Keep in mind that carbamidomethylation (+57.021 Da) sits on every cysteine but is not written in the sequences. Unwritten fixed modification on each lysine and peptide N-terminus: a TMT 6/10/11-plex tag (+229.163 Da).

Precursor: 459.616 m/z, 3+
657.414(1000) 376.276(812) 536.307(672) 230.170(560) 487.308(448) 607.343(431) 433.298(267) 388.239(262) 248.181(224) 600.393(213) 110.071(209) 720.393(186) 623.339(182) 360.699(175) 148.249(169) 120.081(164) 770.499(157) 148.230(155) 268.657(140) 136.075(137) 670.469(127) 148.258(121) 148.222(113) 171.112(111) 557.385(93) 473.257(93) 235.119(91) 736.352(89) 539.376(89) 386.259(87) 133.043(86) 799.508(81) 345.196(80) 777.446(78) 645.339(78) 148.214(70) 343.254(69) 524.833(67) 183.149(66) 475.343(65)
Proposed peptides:
#1 ASVLGLACK (very high)
Mods: only the fixed ones
Molecular formula: C55[13C]8H111N13[15N]2O16S
Monoisotopic mass: 1375.8263 Da
Bond coverage: 7 of 8
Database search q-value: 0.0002
Measured neutral mass: 1375.826 Da
Annotation:
657.414(1000)(b5+) 376.276(812)(y1+) 536.307(672)(y2+) 230.170(560)(cleaved tag) 487.308(448)(b3+) 607.343(431)(y3+) 433.298(267)(?) 388.239(262)(b2+) 248.181(224)(?) 600.393(213)(b4+) 110.071(209)(?) 720.393(186)(?) 623.339(182)(?) 360.699(175)(?) 148.249(169)(?) 120.081(164)(?) 770.499(157)(b6+) 148.230(155)(?) 268.657(140)(y2++) 136.075(137)(?) 670.469(127)(?) 148.258(121)(?) 148.222(113)(?) 171.112(111)(internal LG) 557.385(93)(?) 473.257(93)(?) 235.119(91)(?) 736.352(89)(?) 539.376(89)(?) 386.259(87)(?) 133.043(86)(imm C(cam)) 799.508(81)(?) 345.196(80)(?) 777.446(78)(y5+) 645.339(78)(?) 148.214(70)(?) 343.254(69)(?) 524.833(67)(?) 183.149(66)(?) 475.343(65)(?)

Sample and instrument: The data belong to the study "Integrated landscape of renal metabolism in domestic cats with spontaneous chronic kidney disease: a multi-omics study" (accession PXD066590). Taxon: Felis catus. Recorded for this sample: material: kidney medulla. The digest was prepared with trypsin. The spectra were recorded on Orbitrap Fusion Lumos.